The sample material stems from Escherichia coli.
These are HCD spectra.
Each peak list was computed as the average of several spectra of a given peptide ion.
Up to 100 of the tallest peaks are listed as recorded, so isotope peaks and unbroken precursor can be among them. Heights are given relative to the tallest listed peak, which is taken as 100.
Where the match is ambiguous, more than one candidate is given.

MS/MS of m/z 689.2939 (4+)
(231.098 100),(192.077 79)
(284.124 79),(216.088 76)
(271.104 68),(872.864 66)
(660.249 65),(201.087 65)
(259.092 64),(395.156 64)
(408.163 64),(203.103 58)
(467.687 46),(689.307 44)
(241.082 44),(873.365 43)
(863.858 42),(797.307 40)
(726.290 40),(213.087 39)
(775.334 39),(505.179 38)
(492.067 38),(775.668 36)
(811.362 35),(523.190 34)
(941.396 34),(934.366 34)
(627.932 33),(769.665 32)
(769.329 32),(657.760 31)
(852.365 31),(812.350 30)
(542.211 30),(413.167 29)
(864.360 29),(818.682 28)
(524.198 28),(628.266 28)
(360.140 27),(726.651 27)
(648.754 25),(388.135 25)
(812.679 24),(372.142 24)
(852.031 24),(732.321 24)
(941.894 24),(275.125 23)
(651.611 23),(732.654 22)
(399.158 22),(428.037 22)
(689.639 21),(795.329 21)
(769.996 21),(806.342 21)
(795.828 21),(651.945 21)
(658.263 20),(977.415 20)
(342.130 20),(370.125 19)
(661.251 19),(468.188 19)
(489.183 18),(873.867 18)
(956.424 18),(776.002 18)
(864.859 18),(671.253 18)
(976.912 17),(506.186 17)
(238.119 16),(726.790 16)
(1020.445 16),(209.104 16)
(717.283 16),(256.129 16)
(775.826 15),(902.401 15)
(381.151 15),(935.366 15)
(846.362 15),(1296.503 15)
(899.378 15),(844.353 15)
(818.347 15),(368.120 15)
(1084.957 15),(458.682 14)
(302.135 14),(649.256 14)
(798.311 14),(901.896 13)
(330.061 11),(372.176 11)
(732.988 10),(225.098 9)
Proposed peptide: EATEEELAHGHVHGAHDHHHDHDH [99%]
Modified residues: none
Formula: C114H156N42O40
Calculated mass: 2753.1464 Da
Bond coverage: 17 of 23
Protein match: FKBP-type peptidyl-prolyl cis-trans isomerase SlyD (slyD, P0A9K9)
Location: 141-164
Protein's organism: Escherichia coli
Order taken from the database: E1-A2, E6-L7, G14-D17, D23-H24
What each peak is: 201.087 b2, 203.103 internal TE-CO, 209.104 internal AH, 213.087 internal TE-H2O, 231.098 internal TE, 241.082 internal EE-H2O, 259.092 internal EE, 271.104 y2, 275.125 internal HH, 284.124 b3-H2O, 302.135 b3, 342.130 internal TEE-H2O, 360.140 internal TEE, 368.120 internal DHD, 370.125 internal EEE-H2O, 372.176 internal EEL, 381.151 internal GAHD, 388.135 internal EEE, 399.158 y6^2, 408.163 y3, 413.167 b4-H2O, 458.682 y7-H2O^2, 467.687 y7^2, 468.188 y7^2 isotope, 489.183 internal TEEE, 505.179 y4-H2O, 506.186 y4-H2O isotope, 523.190 y4, 542.211 b5-H2O, 627.932 y16^3, 628.266 y16^3 isotope, 648.754 y11-H2O^2, 649.256 y11-H2O^2 isotope, 651.611 y17^3, 651.945 y17^3 isotope, 657.760 y11^2, 658.263 y11^2 isotope, 660.249 y5, 661.251 y5 isotope, 671.253 b6-H2O, 717.283 y12-H2O^2, 726.290 y12^2, 726.790 y12^2 isotope, 732.321 y19^3, 732.654 y19^3 isotope, 732.988 y19^3 2nd isotope, 775.334 y20^3, 775.668 y20^3 isotope, 775.826 y13^2, 776.002 y20^3 2nd isotope, 797.307 y6, 798.311 y6 isotope, 818.347 y21^3, 818.682 y21^3 isotope, 844.353 y14^2, 852.031 y22^3, 852.365 y22^3 isotope, 863.858 y15-H2O^2, 864.360 y15-H2O^2 isotope, 864.859 y15-H2O^2 2nd isotope, 872.864 y15^2, 873.365 y15^2 isotope, 873.867 y15^2 2nd isotope, 901.896 b17-H2O^2, 902.401 b17-H2O^2 isotope, 934.366 y7, 935.366 y7 isotope, 941.396 y16^2, 941.894 y16^2 isotope, 976.912 y17^2, 977.415 y17^2 isotope, 1296.503 y11-H2O